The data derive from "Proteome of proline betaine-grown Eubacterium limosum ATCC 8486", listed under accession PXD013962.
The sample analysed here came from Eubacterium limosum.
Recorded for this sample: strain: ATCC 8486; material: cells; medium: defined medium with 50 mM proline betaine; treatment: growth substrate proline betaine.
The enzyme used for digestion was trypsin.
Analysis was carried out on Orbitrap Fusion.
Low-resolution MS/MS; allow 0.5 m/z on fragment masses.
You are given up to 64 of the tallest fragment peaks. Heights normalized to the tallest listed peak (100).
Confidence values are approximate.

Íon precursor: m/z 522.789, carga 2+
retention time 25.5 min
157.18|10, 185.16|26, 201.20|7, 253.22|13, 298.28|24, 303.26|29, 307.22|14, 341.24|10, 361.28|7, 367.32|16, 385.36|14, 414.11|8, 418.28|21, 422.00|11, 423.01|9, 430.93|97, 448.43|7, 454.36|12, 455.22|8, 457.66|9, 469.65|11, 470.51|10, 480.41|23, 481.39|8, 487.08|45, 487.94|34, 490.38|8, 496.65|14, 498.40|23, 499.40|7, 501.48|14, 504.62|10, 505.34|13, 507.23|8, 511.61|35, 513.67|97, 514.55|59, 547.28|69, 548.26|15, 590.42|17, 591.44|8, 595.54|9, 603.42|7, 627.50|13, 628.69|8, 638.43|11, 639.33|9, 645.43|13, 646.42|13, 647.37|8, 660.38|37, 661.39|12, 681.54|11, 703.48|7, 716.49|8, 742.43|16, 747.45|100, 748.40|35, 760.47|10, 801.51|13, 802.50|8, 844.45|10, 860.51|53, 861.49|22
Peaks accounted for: 747.45 [y6], 430.93 [y7²⁺], 513.67 [precursor-H2O²⁺], 547.28 [y4], 860.51 [y7], 660.38 [y5], 748.40 [y6 M+1], 303.26 [y2], 185.16 [b2], 298.28 [b3], 498.40 [b5], 480.41 [b5-H2O], 861.49 [y7 M+1], 418.28 [y3], 742.43 [b7], 367.32 [b4-H2O], 548.26 [y4 M+1], 385.36 [b4], 627.50 [b6], 661.39 [y5 M+1], 157.18 [a2 or y1-H2O], 499.40 [b5 M+1]
Top candidate: ALLSLEDQR
Est. probability: 99%
Formula: C44H77N13O16
Calculated mass: 1043.5611 Da
Explained intensity: 58%
Cleavages seen: 6 of 8
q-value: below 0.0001
Source protein: Chromosome partitioning protein ParB (B2M23_03130, A0AAC9QRV2)
Residues: 193-201
Residues the ladder does not order: A1-L2, Q8-R9